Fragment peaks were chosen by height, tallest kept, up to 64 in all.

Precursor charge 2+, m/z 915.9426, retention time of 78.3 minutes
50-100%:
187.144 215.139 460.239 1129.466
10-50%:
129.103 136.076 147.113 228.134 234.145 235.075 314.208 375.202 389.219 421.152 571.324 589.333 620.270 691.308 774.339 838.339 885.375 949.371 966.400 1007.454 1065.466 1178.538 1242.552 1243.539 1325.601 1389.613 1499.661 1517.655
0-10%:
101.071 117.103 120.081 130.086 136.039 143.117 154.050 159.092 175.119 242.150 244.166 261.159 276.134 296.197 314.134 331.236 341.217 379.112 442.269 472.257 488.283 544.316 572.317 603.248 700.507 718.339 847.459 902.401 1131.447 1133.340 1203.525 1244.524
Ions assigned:
mz,ion
460.239,y4
187.144,a2
215.139,b2
1129.466,y9
228.134,int. VQ
966.400,y8
620.270,y5
1065.466,y9-CH4SO
1242.552,y10
1389.613,y11
234.145,y2
1499.661,y12-H2O
691.308,y6
838.339,y7
314.208,b3
949.371,y8-NH3
571.324,b5-H2O
589.333,b5
129.103,y1-H2O
136.076,Imm-Y
147.113,y1
375.202,int. VQF
389.219,int. QFL
101.071,Imm-Q
276.134,int. QF
442.269,b4
130.086,y1-NH3
120.081,Imm-F
341.217,int. IVQ
902.401,y8-CH4SO
488.283,int. IVQF
261.159,int. FL
296.197,b3-H2O
603.248,y5-NH3
314.134,int. PES
379.112,int. M(+15.99)AC(+57.02)
Best match: TIVQFLYQM(+15.99)AC(+57.02)PESK
Match probability: 0.99
Alternative assignments: -
Molecular formula: C81H127N19O25S2; Error: +0.8 ppm; Share of listed intensity explained: 79%; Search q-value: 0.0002; Protein match: Cytosol aminopeptidase (S-Lap5, A1Z9G3); Taxon: Drosophila melanogaster; Measured neutral mass: 1829.871 Da; Order not fixed by the main ion series: T1-I2, P12-E13

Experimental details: Sample source (organism): Drosophila melanogaster. Sample details: strain: w1118; material: sperm from seminal vesicles; time: 7 days old; medium: cornmeal medium. Digestion of the proteins employed trypsin. For these measurements the instrument was Q Exactive.